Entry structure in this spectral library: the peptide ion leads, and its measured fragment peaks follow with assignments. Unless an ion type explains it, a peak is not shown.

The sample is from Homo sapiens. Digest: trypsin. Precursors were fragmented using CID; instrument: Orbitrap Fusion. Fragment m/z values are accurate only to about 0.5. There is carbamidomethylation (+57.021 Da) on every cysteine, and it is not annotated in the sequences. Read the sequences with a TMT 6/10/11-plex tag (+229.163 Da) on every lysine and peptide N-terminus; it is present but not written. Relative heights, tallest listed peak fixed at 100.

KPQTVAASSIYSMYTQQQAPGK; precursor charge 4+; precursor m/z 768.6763
530.4 100 y3
531.4 16 y3 iso1
601.5 30 y4
602.5 11 y4 iso1
721.6 6 b10^2
729.5 9 y5
730.6 4 y5 iso1
803.2 6 b11^2
837.6 5 b12-H2O^2
846.6 6 b12^2
903.1 6 b13-H2O^2
912.3 10 b13^2
993.8 24 b14^2
1044.4 12 b15^2
1108.1 10 b16^2
Reliability: 0.99

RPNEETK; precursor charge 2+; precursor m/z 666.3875
376.2 15 y1
386.3 32 b1
477.4 33 y2
579.4 12 b3-H2O
606.4 19 y3
657.7 71 p-H2O^2
726.5 17 b4
855.5 17 b5
946.5 100 y6
947.6 44 y6 iso1
Reliability: 0.95

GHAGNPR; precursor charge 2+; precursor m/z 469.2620
175.0 19 y1
255.1 22 y2-NH3
272.1 16 y2
424.2 23 b2
443.3 62 y4
460.5 100 p-H2O^2
495.3 60 b3
514.3 15 y5
651.2 19 y6
666.4 85 b5
667.3 21 b5 iso1
763.4 25 b6
Reliability: 0.95